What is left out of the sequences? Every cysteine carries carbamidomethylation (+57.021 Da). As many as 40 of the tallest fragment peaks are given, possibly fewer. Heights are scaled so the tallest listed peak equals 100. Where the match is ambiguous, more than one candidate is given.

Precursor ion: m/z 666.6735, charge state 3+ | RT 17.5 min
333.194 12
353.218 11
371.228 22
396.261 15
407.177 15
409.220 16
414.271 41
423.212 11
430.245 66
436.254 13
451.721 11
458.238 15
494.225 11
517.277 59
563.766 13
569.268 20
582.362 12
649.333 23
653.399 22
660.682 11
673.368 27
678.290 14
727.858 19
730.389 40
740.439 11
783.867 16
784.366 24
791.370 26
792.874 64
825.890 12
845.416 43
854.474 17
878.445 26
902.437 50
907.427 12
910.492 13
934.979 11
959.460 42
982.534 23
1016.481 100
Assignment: AKTLPAASGGQGGGN(+0.98)GGVSPWK
Posterior probability: 99%
Runners-up: n/a
Formula: C86H136N26O29
Calculated mass: 1996.9967 Da
Bond coverage: 13 of 21
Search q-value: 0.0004
What each peak is:
ion	m/z
y2	333.194
internal LPAA	353.218
b4-H2O	396.261
b4	414.271
y8(2+)	423.212
y3	430.245
y9(2+)	451.721
y4	517.277
y12-H2O(2+)	563.766
b6	582.362
b7	653.399
y6	673.368
y7	730.389
y18-H2O(2+)	783.867
y18-NH3(2+)	784.366
y18(2+)	792.874
y8	845.416
b10	854.474
y9	902.437
y10	959.460
b11	982.534
y11	1016.481

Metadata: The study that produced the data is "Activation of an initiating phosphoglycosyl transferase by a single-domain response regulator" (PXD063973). Species: Myxococcus xanthus DK 1622. Experimental condition: strain: DK1622 background; material: cells. The sample was digested using trypsin. Precursors were fragmented using HCD; instrument: Orbitrap Exploris 480.